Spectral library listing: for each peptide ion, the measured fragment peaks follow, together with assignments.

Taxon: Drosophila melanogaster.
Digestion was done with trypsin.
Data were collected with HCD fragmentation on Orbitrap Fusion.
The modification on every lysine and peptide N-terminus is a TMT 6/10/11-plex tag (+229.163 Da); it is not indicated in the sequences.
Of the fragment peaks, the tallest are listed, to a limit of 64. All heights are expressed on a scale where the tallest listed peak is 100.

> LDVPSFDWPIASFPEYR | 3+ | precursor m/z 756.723
  120.0808/20 (F immonium)
  132.0808/11
  136.0757/2 (Y immonium)
  158.0925/3 (y1-NH3)
  159.0916/99 (W immonium)
  170.0600/4
  175.1190/13 (y1)
  183.1491/43 (PI-CO internal)
  185.0920/4 (PS internal)
  187.0865/4
  199.1077/3 (PE-CO internal)
  206.0923/2
  211.1440/18 (PI internal)
  227.1025/11 (PE internal)
  230.1701/12 (intact tag)
  263.1024/4 (FD internal)
  274.1184/5 (DW-CO internal)
  278.1496/3
  282.1809/9 (PIA internal)
  284.1027/2
  302.1133/3 (DW internal)
  314.1496/3
  315.2591/5 (a1)
  321.1554/9 (y2-NH3)
  338.1820/31 (y2)
  343.2539/10 (b1)
  351.2024/5
  369.2129/4 (PIAS internal)
  376.2754/4
  386.2961/2
  390.1657/5 (PEY internal)
  407.1923/2
  447.1873/15 (PSFD internal)
  457.2783/2
  458.2809/100 (b2)
  488.2865/2
  504.2450/4
  529.2405/2
  529.3546/14 (a3)
  547.2512/23 (y4-NH3)
  557.3494/86 (b3)
  564.2775/28 (y4)
  595.3076/2
  595.8098/2
  654.4023/5 (b4)
  694.3190/3 (y5-NH3)
  711.3464/13 (y5)
  713.4397/3 (a5)
  723.4241/11 (b5-H2O)
  741.4347/20 (b5)
  798.3784/31 (y6)
  851.4053/3 (y7-H2O)
  860.5086/5 (a6)
  869.4158/58 (y7)
  870.4861/2 (b6-H2O)
  888.5033/6 (b6)
  982.4998/24 (y8)
  1003.5303/84 (b7)
  1061.5468/4 (y9-H2O)
  1079.5521/48 (y9)
  1157.6047/3
  1161.6146/4 (a8)
  1189.6095/8 (b8)
  1190.6128/8 (b8 iso1)
Conf.: 0.99